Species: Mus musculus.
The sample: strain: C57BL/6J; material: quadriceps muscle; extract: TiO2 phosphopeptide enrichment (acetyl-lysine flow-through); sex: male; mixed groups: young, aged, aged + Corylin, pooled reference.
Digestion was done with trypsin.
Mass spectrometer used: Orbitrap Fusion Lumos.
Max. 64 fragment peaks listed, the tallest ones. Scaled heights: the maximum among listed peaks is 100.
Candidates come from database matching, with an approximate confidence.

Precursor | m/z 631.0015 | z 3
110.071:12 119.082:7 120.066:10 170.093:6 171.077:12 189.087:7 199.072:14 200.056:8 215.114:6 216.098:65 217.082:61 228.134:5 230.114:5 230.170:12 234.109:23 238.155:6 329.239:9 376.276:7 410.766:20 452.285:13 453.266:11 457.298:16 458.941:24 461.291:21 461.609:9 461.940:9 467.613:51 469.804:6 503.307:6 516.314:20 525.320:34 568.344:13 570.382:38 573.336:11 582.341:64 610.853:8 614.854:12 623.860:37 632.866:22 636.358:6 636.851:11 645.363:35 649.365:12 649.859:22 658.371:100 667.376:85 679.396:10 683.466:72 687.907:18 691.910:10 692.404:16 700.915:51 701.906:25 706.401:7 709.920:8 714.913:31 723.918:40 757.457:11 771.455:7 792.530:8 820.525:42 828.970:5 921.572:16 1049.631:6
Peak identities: 110.071 immonium H | 120.066 y1 | 216.098 y2-18 | 217.082 y2-17 | 228.134 internal IN | 230.114 internal TQ | 230.170 tag ion | 234.109 y2 | 329.239 b1 | 410.766 b5^2+ | 452.285 b6-18^2+ | 457.298 b2 | 461.291 b6^2+ | 516.314 b7-18^2+ | 525.320 b7^2+ | 570.382 b3 | 573.336 b8-18^2+ | 582.341 b8^2+ | 623.860 b9-18^2+ | 632.866 b9^2+ | 667.376 b10-98^2+ | 683.466 b4 | 723.918 b11-98^2+ | 792.530 a5 | 820.525 b5 | 921.572 b6 | 1049.631 b7
Ranking: {"[TMT6plex]-VQLLHTQNTS[Phospho]LINT": "65%", "[TMT6plex]-VQLLHTQNT[Phospho]SLINT": "30%"}